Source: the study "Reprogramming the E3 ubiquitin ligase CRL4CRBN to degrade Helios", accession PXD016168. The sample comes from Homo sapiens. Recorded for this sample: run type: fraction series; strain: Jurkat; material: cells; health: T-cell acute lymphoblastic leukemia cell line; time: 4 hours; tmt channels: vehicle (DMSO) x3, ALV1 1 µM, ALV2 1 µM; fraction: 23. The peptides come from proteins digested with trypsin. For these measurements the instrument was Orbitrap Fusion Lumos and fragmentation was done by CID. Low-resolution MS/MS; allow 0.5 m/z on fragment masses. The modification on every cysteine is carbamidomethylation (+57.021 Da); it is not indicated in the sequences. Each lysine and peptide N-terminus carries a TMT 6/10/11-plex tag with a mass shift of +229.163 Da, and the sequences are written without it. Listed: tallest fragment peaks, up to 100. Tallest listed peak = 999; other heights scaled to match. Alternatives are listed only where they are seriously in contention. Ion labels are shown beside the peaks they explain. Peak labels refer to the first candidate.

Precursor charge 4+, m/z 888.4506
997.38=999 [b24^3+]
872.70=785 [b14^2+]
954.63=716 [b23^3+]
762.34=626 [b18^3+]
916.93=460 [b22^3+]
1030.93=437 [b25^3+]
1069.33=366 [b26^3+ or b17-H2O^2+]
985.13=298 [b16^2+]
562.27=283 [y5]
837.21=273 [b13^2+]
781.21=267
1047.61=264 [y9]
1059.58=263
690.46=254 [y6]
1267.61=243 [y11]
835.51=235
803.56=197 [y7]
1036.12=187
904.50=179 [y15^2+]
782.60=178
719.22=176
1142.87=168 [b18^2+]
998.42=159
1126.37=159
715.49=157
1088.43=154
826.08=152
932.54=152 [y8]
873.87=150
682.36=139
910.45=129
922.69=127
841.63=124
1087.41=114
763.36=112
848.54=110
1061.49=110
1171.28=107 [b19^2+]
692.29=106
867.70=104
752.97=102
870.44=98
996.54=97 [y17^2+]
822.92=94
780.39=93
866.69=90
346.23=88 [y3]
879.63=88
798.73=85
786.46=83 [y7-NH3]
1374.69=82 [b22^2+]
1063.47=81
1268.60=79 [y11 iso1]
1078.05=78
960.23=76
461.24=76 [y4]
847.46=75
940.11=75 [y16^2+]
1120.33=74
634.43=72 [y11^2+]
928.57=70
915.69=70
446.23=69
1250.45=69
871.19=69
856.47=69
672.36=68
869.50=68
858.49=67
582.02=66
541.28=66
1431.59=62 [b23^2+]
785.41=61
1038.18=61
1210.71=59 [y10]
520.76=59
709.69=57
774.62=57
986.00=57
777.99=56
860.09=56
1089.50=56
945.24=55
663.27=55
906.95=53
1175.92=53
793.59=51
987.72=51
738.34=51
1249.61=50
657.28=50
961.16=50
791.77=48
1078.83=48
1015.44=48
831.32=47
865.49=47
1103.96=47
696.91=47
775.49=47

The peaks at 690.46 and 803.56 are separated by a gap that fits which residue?
gap=113.10; residue=leucine or isoleucine (L/I); residue mass=113.08

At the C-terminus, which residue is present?
R (arginine).

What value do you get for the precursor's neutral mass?
It comes to 3549.773 Da, via (m/z − 1.00728) × 4.

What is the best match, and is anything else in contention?
RELDALGHELPVLAPQWEGYDELQTDGNR
Probability correct: 0.99

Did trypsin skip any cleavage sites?
Count: 1. Location: after R1.

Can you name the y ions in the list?
y3, y4, y5, y6, y7, y8, y9, y10, y11, y15, y16 and y17.